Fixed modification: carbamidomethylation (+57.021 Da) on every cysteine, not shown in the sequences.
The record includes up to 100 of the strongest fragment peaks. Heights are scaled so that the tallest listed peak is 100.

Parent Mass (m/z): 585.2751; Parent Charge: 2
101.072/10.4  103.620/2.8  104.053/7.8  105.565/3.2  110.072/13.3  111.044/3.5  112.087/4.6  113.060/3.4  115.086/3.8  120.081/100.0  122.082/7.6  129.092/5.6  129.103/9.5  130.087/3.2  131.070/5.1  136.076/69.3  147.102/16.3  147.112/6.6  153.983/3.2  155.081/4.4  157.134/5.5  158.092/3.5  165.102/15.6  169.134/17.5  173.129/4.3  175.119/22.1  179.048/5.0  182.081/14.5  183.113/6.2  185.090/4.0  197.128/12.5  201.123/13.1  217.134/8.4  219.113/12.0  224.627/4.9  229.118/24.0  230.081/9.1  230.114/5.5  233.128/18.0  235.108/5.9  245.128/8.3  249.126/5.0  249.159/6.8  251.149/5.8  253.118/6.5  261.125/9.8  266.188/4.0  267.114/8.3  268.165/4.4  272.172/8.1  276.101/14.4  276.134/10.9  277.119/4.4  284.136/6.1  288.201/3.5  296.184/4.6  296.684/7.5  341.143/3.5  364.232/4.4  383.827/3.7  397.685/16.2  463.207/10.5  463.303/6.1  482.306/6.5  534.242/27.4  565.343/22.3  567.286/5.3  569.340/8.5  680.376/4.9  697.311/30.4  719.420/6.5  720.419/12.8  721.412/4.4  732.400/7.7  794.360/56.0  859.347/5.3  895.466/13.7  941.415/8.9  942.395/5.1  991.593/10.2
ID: LDFPYAGCAR
Probability: 99%
Modifications: only the fixed ones
Mass error: +1.8 ppm
Share of listed intensity explained: 49%
Cleavages seen: 6 of 9
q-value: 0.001
Neutral mass: 1168.536 Da
Peak identities: [(175.12, "y1+"), (463.21, "y4+"), (534.24, "y5+"), (697.31, "y6+"), (794.36, "y7+"), (397.69, "y7++"), (941.42, "y8+"), (229.12, "b2+"), (158.09, "y1-NH3+"), (201.12, "a2+"), (217.13, "internal FP-CO"), (233.13, "internal PY-CO"), (235.11, "internal YA"), (245.13, "internal FP"), (261.13, "internal PY"), (112.09, "imm R-NH3"), (120.08, "imm F"), (136.08, "imm Y")]

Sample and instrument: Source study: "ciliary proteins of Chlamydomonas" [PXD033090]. Organism: Chlamydomonas reinhardtii. The sample: strain: 21gr (CC-1690, mt+); genotype: wild type; material: cilia. The sample was digested using trypsin. For these measurements the instrument was Q Exactive HF and fragmentation was done by HCD.